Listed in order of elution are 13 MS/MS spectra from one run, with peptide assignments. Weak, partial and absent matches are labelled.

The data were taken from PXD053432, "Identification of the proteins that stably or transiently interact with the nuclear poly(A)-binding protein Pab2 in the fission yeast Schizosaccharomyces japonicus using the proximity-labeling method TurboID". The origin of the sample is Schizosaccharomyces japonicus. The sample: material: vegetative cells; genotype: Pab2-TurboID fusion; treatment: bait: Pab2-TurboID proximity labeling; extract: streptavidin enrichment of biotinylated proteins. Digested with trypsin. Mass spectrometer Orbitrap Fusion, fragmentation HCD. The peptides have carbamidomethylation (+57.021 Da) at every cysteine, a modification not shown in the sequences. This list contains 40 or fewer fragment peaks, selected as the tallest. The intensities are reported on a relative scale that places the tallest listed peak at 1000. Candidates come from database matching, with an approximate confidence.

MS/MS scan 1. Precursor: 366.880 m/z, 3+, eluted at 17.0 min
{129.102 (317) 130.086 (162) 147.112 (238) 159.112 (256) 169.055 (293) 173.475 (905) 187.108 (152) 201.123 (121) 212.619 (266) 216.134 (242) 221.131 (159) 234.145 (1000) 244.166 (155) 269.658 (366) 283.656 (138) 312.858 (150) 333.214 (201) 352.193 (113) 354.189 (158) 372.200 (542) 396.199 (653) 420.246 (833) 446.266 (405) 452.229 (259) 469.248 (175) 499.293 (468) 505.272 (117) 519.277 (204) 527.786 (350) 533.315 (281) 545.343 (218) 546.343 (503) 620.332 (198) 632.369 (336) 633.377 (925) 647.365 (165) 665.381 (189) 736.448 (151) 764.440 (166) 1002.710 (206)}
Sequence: TNRPPISVSK (confidence 99%)
Peak labels: 129.102 -> y1-H2O | 130.086 -> y1-NH3 | 147.112 -> y1 | 216.134 -> y2-H2O | 234.145 -> y2 | 283.656 -> b5++ | 333.214 -> y3 | 354.189 -> b3-H2O | 372.200 -> b3 | 420.246 -> y4 | 452.229 -> b4-NH3 | 469.248 -> b4 | 499.293 -> y9++

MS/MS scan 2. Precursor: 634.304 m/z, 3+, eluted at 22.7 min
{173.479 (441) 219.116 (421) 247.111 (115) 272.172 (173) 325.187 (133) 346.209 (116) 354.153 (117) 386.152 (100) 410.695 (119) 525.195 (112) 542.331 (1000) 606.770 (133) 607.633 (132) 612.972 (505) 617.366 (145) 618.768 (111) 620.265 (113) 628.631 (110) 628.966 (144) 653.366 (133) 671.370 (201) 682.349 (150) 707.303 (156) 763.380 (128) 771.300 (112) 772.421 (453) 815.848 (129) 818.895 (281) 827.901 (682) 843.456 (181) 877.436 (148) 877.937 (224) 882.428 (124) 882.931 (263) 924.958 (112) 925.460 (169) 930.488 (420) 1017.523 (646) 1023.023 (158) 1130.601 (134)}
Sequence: M[+15.9949]VEEEHLSSATEPVQAK (confidence 99%)
Peak labels: 219.116 -> a2 | 247.111 -> b2 | 325.187 -> internal-PVQ | 346.209 -> y3 | 386.152 -> b6++ | 525.195 -> internal-EEEH | 542.331 -> y5 | 606.770 -> b11-H2O++ | 612.972 -> p-CH4SO+++ | 628.631 -> p-NH3+++ | 628.966 -> p-NH3+++ iso1 | 653.366 -> y6-H2O | 671.370 -> y6 | 707.303 -> b6-CH4SO | 763.380 -> y14++ | 771.300 -> b6 | 772.421 -> y7 | 818.895 -> y15-H2O++ | 827.901 -> y15++ | 843.456 -> y8 | 877.436 -> y16++ | 877.937 -> y16++ iso1 | 930.488 -> y9 | 1017.523 -> y10 | 1130.601 -> y11

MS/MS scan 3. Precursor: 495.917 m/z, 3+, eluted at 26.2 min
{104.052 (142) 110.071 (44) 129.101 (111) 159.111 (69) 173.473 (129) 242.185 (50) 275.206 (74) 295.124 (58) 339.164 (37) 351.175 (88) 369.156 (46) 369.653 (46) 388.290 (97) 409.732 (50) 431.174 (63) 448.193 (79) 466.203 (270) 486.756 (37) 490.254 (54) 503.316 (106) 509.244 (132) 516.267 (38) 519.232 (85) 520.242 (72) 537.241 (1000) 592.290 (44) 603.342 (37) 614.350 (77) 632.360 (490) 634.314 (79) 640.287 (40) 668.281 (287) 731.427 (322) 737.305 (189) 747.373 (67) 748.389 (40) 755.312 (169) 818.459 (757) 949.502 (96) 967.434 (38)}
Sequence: HGGVDAMSVEDLKK (confidence 99%)
Peak labels: 104.052 -> immonium M | 110.071 -> immonium H | 129.101 -> y1-H2O | 242.185 -> internal-LK | 275.206 -> y2 | 351.175 -> b4 | 369.156 -> b8-H2O++ | 388.290 -> y3 | 409.732 -> y7++ | 431.174 -> internal-SVED | 448.193 -> b5-H2O | 466.203 -> b5 | 503.316 -> y4 | 509.244 -> a6 | 519.232 -> b6-H2O | 537.241 -> b6 | 614.350 -> y5-H2O | 632.360 -> y5 | 640.287 -> a7 | 668.281 -> b7 | 731.427 -> y6 | 737.305 -> b8-H2O | 755.312 -> b8 | 818.459 -> y7 | 949.502 -> y8

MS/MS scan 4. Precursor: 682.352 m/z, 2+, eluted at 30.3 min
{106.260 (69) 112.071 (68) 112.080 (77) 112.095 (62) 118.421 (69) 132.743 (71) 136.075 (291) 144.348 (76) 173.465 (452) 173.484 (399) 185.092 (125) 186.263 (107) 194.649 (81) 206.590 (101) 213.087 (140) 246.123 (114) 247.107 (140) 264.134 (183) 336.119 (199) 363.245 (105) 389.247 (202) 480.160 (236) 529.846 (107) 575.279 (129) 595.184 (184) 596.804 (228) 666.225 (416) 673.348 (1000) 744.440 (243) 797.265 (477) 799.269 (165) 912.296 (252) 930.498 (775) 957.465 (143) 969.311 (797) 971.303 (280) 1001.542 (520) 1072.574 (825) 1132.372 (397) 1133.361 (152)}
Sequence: QYAAGENQLTLR (confidence 90%)
Peak labels: 136.075 -> immonium Y | 264.134 -> a2 | 389.247 -> y3 | 673.348 -> p-H2O++ | 744.440 -> y6 | 930.498 -> y8 | 1001.542 -> y9 | 1072.574 -> y10

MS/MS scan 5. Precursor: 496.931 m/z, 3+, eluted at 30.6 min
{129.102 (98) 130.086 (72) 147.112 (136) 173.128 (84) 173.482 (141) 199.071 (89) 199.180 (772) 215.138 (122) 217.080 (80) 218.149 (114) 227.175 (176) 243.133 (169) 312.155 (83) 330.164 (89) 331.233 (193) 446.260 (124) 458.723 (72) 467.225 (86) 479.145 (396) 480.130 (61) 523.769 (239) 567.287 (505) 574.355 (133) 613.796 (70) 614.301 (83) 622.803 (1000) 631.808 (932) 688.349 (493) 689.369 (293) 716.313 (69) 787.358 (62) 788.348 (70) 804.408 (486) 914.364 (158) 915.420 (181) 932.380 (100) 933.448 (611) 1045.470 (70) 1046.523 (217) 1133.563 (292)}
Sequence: IIESLEDDKDLAK (confidence 99%)
Peak labels: 129.102 -> y1-H2O | 130.086 -> y1-NH3 | 147.112 -> y1 | 199.071 -> internal-ES-H2O | 199.180 -> a2 | 215.138 -> internal-IE-CO | 217.080 -> internal-ES | 218.149 -> y2 | 227.175 -> b2 | 243.133 -> internal-IE | 312.155 -> internal-IES-H2O | 330.164 -> internal-IES | 331.233 -> y3 | 446.260 -> y4 | 467.225 -> y8++ | 523.769 -> y9++ | 567.287 -> y10++ | 574.355 -> y5 | 622.803 -> y11-H2O++ | 631.808 -> y11++ | 688.349 -> y12++ | 804.408 -> y7 | 915.420 -> b8 | 933.448 -> y8 | 1046.523 -> y9 | 1133.563 -> y10

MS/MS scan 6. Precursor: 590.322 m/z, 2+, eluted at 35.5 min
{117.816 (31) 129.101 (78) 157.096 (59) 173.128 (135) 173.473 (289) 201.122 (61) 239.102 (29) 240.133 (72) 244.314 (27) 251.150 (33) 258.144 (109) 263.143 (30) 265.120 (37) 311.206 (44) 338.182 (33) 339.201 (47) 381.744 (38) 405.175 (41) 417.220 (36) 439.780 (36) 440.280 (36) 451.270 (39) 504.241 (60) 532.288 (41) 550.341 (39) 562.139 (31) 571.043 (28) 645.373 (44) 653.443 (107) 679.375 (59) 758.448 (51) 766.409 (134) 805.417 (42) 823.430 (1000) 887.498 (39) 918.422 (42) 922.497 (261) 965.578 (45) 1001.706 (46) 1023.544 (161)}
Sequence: GVTVGSEVLYR (confidence 99%)
Peak labels: 129.101 -> a2 | 157.096 -> b2 | 173.128 -> internal-VT-CO | 201.122 -> internal-VT | 240.133 -> b3-H2O | 258.144 -> b3 | 338.182 -> y2 | 339.201 -> b4-H2O | 451.270 -> y3 | 679.375 -> y5 | 766.409 -> y6 | 805.417 -> y7-H2O | 823.430 -> y7 | 922.497 -> y8 | 1023.544 -> y9

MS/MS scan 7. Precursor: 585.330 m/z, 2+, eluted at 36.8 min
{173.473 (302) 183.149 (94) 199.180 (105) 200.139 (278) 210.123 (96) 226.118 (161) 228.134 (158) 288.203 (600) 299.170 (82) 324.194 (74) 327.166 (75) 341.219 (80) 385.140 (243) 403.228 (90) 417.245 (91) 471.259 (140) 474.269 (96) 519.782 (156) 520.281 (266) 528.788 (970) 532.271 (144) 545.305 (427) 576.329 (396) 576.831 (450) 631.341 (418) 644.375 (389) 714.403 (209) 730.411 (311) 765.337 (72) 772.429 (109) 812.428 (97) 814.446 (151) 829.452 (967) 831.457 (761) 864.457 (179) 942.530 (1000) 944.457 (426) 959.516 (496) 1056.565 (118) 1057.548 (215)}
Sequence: LPQTVVDEIR (confidence 99%)
Peak labels: 183.149 -> a2 | 226.118 -> internal-PQ | 288.203 -> y2 | 327.166 -> internal-PQT | 417.245 -> y3 | 471.259 -> y8-H2O++ | 519.782 -> y9-H2O++ | 528.788 -> y9++ | 532.271 -> y4 | 576.329 -> p-H2O++ | 576.831 -> p-H2O++ iso1 | 631.341 -> y5 | 730.411 -> y6 | 831.457 -> y7 | 959.516 -> y8 | 1056.565 -> y9

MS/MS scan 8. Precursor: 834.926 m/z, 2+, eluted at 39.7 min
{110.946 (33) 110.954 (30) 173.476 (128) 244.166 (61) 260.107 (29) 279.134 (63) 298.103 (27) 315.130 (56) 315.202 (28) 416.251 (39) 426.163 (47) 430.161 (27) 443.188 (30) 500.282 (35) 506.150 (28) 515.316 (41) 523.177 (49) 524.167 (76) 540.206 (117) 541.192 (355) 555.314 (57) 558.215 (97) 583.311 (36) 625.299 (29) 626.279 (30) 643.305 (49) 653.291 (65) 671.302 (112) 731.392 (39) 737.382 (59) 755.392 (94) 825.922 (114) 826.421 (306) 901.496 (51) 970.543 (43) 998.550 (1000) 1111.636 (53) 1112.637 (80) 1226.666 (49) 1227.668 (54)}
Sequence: QGEQDIPGLTDVTAPK (confidence 99%)
Peak labels: 244.166 -> y2 | 298.103 -> b3-NH3 | 315.130 -> b3 | 315.202 -> y3 | 416.251 -> y4 | 426.163 -> b4-NH3 | 443.188 -> b4 | 515.316 -> y5 | 540.206 -> b5-H2O | 541.192 -> b5-NH3 | 558.215 -> b5 | 583.311 -> internal-PGLTDV | 643.305 -> a6 | 653.291 -> b6-H2O | 671.302 -> b6 | 731.392 -> y7 | 825.922 -> p-H2O++ | 826.421 -> p-NH3++ | 901.496 -> y9 | 998.550 -> y10 | 1111.636 -> y11 | 1226.666 -> y12 | 1227.668 -> y12 iso1

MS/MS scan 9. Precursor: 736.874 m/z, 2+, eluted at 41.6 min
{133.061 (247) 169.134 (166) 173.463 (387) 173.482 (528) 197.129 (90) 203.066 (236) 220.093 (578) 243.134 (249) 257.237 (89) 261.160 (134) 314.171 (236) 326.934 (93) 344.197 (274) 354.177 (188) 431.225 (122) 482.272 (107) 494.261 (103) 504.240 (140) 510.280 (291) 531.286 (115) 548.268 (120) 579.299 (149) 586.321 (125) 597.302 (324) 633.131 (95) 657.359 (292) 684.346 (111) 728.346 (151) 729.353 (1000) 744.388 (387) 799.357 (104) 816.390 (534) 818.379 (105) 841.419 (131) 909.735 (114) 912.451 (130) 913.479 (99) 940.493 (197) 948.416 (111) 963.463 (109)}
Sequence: LEAPVFSPQQGVSN (confidence 99%)
Peak labels: 133.061 -> y1 | 169.134 -> internal-PV-CO | 197.129 -> internal-PV | 203.066 -> y2-NH3 | 220.093 -> y2 | 243.134 -> b2 | 314.171 -> b3 | 344.197 -> internal-PVF | 354.177 -> internal-PQQ | 504.240 -> y5 | 597.302 -> internal-PQQGVS | 657.359 -> b6 | 729.353 -> y7 | 744.388 -> b7 | 799.357 -> y8-NH3 | 816.390 -> y8

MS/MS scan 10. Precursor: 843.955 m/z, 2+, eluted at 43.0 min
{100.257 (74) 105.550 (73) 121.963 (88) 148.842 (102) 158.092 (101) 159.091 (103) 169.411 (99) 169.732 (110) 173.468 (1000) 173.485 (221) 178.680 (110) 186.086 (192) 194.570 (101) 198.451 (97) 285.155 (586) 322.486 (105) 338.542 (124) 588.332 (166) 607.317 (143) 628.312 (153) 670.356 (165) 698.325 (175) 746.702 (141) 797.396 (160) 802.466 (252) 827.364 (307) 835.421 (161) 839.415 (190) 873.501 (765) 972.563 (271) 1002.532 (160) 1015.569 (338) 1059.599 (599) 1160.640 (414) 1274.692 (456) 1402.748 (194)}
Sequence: NAVQNTSVATIENVVK (confidence 99%)
Peak labels: 158.092 -> a2 | 186.086 -> b2 | 285.155 -> b3 | 588.332 -> y5 | 802.466 -> y7 | 873.501 -> y8 | 972.563 -> y9 | 1059.599 -> y10 | 1160.640 -> y11 | 1274.692 -> y12 | 1402.748 -> y13

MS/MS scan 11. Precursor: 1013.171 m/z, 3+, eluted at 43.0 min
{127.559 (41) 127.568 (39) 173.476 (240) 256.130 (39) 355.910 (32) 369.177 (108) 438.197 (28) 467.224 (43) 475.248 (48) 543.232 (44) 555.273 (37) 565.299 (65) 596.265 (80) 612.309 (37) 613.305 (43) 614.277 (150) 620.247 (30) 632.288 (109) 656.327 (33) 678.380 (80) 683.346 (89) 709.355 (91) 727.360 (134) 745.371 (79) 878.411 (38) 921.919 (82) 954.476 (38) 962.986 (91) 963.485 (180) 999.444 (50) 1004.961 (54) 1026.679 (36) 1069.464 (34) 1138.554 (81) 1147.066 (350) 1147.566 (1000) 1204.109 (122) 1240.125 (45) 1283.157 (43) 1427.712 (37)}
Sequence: ATTAESALPAAEPVITSSGTLAEADAHGAAEK (confidence 60%)
Peak labels: 256.130 -> b3-H2O | 369.177 -> internal-PAAE | 475.248 -> y5 | 565.299 -> internal-PAAEPV | 612.309 -> y6 | 614.277 -> b7-H2O | 632.288 -> b7 | 683.346 -> y7 | 727.360 -> b8-H2O | 745.371 -> b8 | 954.476 -> y20-NH3++ | 962.986 -> y20++ | 963.485 -> y20++ iso1 | 1138.554 -> y24-NH3++ | 1147.066 -> y24++

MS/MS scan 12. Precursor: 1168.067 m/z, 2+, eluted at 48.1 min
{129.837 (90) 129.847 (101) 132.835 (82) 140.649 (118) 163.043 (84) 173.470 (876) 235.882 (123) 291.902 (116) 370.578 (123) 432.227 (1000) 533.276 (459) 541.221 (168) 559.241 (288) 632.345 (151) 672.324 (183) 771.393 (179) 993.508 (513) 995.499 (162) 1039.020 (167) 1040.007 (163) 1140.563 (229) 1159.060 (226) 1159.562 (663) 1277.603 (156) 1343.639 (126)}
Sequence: EETQALVDATHFPTYVTPMGK (confidence 90%)
Peak labels: 432.227 -> y4 | 533.276 -> y5 | 541.221 -> b5-H2O | 559.241 -> b5 | 632.345 -> y6 | 672.324 -> b6 | 771.393 -> b7 | 993.508 -> y9 | 1039.020 -> y19++ | 1140.563 -> y10 | 1159.060 -> p-H2O++ | 1159.562 -> p-NH3++

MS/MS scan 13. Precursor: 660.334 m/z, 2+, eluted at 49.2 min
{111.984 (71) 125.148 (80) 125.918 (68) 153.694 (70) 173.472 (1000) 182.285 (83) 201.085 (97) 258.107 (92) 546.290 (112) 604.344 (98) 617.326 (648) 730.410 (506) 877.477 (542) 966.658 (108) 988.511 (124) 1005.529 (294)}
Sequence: GGAEQFIAEIER (confidence 90%)
Peak labels: 258.107 -> internal-EQ | 546.290 -> y4 | 617.326 -> y5 | 730.410 -> y6 | 877.477 -> y7 | 988.511 -> y8-NH3 | 1005.529 -> y8